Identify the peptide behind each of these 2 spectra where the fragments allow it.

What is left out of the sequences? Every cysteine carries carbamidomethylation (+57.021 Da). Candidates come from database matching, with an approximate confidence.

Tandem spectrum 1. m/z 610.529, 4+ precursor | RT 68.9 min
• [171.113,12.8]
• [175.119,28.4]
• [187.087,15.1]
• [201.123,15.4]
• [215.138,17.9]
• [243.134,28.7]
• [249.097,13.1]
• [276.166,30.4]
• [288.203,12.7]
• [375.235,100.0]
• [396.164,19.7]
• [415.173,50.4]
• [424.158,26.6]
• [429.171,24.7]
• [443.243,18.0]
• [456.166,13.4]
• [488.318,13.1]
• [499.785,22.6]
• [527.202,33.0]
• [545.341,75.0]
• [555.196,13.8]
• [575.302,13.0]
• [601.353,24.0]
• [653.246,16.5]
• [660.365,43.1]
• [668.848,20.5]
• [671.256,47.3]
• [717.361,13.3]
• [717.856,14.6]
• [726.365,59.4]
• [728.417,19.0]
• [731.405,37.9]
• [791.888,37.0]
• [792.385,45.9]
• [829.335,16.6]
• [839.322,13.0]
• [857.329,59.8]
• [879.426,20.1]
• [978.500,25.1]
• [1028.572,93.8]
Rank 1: CGTHASGWMDGNHPTVADGIVTR - 75%
Interpreted peaks:
175.119  y1
276.166  y2
375.235  y3
488.318  y4
545.341  y5
660.365  y6
731.405  y7
1028.572  y10
668.848  y13++
726.365  y14++
791.888  y15++
456.166  b4
527.202  b5
671.256  b7
857.329  b8
429.171  b8++
717.361  y14-H2O++
717.856  y14-NH3++
653.246  b7-H2O
839.322  b8-H2O
829.335  a8
171.113  internal VA
201.123  internal TV
424.158  internal DGNH
792.385  y15++ isotope

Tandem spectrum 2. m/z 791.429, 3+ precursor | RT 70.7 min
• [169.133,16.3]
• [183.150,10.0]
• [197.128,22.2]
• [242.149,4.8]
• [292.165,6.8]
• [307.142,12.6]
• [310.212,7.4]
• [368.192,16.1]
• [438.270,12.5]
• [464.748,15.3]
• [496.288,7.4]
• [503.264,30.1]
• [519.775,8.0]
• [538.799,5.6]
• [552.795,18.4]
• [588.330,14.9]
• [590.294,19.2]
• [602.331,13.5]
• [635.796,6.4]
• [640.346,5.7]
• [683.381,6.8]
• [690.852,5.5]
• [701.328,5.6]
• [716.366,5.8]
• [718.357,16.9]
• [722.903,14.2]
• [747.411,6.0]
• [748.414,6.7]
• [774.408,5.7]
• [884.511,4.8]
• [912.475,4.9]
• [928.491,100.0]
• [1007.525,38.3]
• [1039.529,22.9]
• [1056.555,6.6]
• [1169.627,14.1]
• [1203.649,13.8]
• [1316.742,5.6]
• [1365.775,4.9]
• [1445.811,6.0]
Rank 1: YKGYKPGGGVPVIQPIQSPVCK - 75%
Interpreted peaks:
307.142  y2
503.264  y4
590.294  y5
718.357  y6
928.491  y8
464.748  y8++
1056.555  y9
1169.627  y10
1365.775  y12
683.381  y12++
292.165  b2
640.346  b5
1007.525  b10
552.795  b11++
1203.649  b12
602.331  b12++
1316.742  b13
722.903  b14++
701.328  y6-NH3
1039.529  y9-NH3
519.775  y9-H2O++
169.133  internal VP-CO
197.128  internal VP
242.149  internal IQ
310.212  internal PVI
368.192  internal PGGGV
438.270  internal PVIQ

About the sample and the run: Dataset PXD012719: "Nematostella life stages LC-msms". Organism: Nematostella vectensis. The proteins underwent trypsin digestion. Instrument = Q Exactive; fragmentation = HCD.